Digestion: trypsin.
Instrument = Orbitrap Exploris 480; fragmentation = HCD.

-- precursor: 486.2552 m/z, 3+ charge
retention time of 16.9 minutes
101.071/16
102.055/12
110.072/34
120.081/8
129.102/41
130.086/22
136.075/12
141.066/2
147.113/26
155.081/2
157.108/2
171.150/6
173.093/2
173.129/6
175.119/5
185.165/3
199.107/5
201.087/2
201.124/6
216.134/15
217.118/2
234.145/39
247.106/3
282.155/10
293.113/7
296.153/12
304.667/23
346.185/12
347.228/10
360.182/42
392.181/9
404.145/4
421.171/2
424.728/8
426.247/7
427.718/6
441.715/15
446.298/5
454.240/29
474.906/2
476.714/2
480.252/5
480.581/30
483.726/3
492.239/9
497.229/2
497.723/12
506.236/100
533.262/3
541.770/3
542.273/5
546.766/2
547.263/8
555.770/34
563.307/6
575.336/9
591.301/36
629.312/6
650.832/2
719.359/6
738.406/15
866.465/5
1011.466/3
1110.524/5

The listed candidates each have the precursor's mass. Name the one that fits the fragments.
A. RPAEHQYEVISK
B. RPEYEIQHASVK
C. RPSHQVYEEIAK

A.

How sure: 99%
Ion assignments:
mz,ion
147.113,y1
234.145,y2
347.228,y3
446.298,y4
575.336,y5
738.406,y6
866.465,y7
650.832,y11(2+)
454.240,b4
591.301,b5
296.153,b5(2+)
719.359,b6
360.182,b6(2+)
441.715,b7(2+)
1011.466,b8
506.236,b8(2+)
1110.524,b9
555.770,b9(2+)
129.102,y1-18
130.086,y1-17
216.134,y2-18
217.118,y2-17
424.728,y7-18(2+)
497.229,b8-18(2+)
497.723,b8-17(2+)
546.766,b9-18(2+)
547.263,b9-17(2+)
426.247,a4
563.307,a5
480.252,p-18(3+)
480.581,p-17(3+)
173.093,int AE-28
173.129,int IS-28
201.087,int AE
201.124,int IS
293.113,int YE
392.181,int YEV
421.171,int QYE
101.071,Imm-Q
102.055,Imm-E
110.072,Imm-H
136.075,Imm-Y